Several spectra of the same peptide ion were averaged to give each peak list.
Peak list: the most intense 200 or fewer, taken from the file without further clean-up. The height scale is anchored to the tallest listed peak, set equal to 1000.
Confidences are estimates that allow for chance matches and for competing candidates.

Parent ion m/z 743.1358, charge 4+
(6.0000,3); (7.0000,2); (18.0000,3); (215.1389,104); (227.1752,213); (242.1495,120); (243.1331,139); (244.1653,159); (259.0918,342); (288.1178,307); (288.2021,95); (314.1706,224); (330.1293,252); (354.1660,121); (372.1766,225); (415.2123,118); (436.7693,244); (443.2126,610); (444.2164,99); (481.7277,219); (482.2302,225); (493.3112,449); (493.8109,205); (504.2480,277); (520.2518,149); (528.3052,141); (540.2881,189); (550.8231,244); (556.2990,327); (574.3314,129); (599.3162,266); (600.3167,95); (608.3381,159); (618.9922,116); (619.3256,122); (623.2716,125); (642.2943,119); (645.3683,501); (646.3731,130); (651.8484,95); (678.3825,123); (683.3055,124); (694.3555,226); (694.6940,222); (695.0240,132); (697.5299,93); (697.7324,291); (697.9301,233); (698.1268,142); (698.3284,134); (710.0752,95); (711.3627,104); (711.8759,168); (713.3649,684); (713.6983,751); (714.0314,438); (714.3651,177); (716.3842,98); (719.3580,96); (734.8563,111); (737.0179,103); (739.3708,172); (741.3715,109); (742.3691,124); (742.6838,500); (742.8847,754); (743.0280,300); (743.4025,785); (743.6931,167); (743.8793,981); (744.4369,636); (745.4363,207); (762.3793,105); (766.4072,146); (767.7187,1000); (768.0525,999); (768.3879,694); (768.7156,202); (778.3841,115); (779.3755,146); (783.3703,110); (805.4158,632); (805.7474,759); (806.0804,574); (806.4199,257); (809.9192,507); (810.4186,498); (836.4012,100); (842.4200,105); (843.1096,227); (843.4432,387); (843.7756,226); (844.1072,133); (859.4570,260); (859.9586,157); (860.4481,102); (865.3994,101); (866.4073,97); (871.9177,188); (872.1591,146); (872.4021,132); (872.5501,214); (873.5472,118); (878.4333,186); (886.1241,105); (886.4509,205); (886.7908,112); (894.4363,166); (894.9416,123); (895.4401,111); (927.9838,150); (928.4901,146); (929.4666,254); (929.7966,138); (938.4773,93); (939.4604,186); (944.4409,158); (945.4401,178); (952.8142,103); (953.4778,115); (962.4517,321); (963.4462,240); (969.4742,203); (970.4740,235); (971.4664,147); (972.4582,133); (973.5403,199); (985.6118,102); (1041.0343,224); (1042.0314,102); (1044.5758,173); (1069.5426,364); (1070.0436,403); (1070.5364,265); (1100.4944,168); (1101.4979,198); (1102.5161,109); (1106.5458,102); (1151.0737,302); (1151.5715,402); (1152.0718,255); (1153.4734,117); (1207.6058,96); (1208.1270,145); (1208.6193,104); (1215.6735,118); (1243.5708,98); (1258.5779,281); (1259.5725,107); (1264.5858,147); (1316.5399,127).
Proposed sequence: LAEEIIYGPEHVSTGASN[Deamidated]DIKVATNLAR (very high)
PTMs: deamidation on N18
Formula: C129H209N35O45
Monoisotopic mass: 2968.5142 Da
Backbone bonds with an ion: 18 of 27
Protein: ATP-dependent zinc metalloprotease FtsH (ftsH, P0AAI3)
Protein positions: 474-501
Residues whose order the peaks leave open: A2-E3, P9-E10, T14-A16, K21-V22, T24-R28
Peaks accounted for: 767.72 [y(22)+++], 768.05 [y(22)+++ iso1], 805.75 [y(23)+++ iso1], 713.70 [y(21)+++ iso1], 768.39 [y(22)+++ iso2], 713.36 [y(21)+++], 805.42 [y(23)+++], 443.21 [b(4)], 806.08 [y(23)+++ iso2], 809.92 [y(16)++], 645.37 [y(6)], 810.42 [y(16)++ iso1], 493.31 [y(9)++], 714.03 [y(21)+++ iso2], 1070.04 [y(21)++ iso1], 1151.57 [y(22)++ iso1], 843.44 [y(24)+++ iso1], 1069.54 [y(21)++], 259.09 [int(EE)], 556.30 [b(5)], 1151.07 [y(22)++], 1070.54 [y(21)++ iso2], 859.46 [y(17)++], 806.42 [y(23)+++ iso3], 1152.07 [y(22)++ iso2], 330.13 [int(AEE)], 436.77 [y(8)++], 550.82 [y(10)++], 843.11 [y(24)+++], 843.78 [y(24)+++ iso2], 694.36 [y(20)+++], 372.18 [int(EEI)], 1041.03 [y(20)++], 314.17 [b(3)], 694.69 [y(20)+++ iso1], 227.18 [int(II)], 493.81 [y(9)++ iso1], 886.45 [y(25)+++ iso1], 768.72 [y(22)+++ iso3], 540.29 [y(16)+++], 714.37 [y(21)+++ iso3], 608.34 [y(11)++], 859.96 [y(17)++ iso1], 927.98 [y(18)++], 928.49 [y(18)++ iso1], 766.41 [y(15)++], 1208.13 [y(23)++ iso1], 528.31 [a(5)], 243.13 [int(EI)], 844.11 [y(24)+++ iso3], 695.02 [y(20)+++ iso2], 646.37 [y(6) iso1], 574.33 [y(5)], 619.33 [y(18)+++ iso1], 354.17 [int(EEI-H2O)], 415.21 [a(4)], 1215.67 [y(11)], 618.99 [y(18)+++], 886.79 [y(25)+++ iso2], 886.12 [y(25)+++], 215.14 [int(EI-CO)], 1208.62 [y(23)++ iso2], 952.81 [y(27)+++], 985.61 [y(9)], 860.45 [y(17)++ iso2], 444.22 [b(4) iso1], 1207.61 [y(23)++], 651.85 [y(12)++]

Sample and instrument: The sample was taken from Escherichia coli. Fragmentation method: HCD.